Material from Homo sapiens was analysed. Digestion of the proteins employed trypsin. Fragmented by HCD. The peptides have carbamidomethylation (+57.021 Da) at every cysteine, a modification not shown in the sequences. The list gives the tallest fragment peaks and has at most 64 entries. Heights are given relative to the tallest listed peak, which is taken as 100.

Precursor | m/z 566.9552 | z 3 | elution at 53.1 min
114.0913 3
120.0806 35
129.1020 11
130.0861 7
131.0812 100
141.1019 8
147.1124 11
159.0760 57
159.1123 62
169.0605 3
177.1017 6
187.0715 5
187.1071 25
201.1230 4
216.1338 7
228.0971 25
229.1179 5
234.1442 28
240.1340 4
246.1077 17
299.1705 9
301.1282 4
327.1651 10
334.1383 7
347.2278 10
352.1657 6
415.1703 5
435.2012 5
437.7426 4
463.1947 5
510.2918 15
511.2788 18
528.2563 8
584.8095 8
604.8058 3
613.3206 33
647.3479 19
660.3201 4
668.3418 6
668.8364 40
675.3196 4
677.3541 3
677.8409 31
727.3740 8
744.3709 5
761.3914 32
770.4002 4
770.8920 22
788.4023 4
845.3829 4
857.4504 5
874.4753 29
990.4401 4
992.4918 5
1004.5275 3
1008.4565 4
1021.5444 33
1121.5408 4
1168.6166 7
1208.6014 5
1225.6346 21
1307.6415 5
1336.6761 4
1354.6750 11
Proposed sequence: SASVQ(deam)GFFLNHYLSK [0.99]
Modified residues: deamidation on Q5
Chemical formula: C79H115N19O23
Calculated mass: 1697.8413 Da
Mass error: +1.4 ppm
Matched intensity: 89%
Precursor neutral mass: 1697.844 Da
Residues the ladder does not order: S1-A2
Peaks accounted for: 120.0806 -> immonium F, 129.1020 -> y1-H2O, 130.0861 -> y1-NH3, 131.0812 -> a2, 147.1124 -> y1, 159.0760 -> b2, 159.1123 -> int(SV-CO), 187.0715 -> int(Q(deam)G), 187.1071 -> int(SV), 201.1230 -> int(LS), 216.1338 -> y2-H2O, 228.0971 -> b3-H2O, 229.1179 -> int(VQ(deam)), 234.1442 -> y2, 246.1077 -> b3, 301.1282 -> int(HY), 327.1651 -> b4-H2O, 334.1383 -> int(Q(deam)GF), 347.2278 -> y3, 352.1657 -> int(GFF), 415.1703 -> int(NHY), 437.7426 -> y7^2, 510.2918 -> y4, 511.2788 -> y8^2, 528.2563 -> int(LNHY), 584.8095 -> y9^2, 604.8058 -> y10-NH3^2, 613.3206 -> y10^2, 647.3479 -> y5, 668.8364 -> y11-H2O^2, 677.8409 -> y11^2, 727.3740 -> y12^2, 744.3709 -> y6-NH3, 761.3914 -> y6, 770.8920 -> y13^2, 857.4504 -> y7-NH3, 874.4753 -> y7, 1021.5444 -> y8, 1168.6166 -> y9, 1208.6014 -> y10-NH3, 1225.6346 -> y10, 1336.6761 -> y11-H2O, 1354.6750 -> y11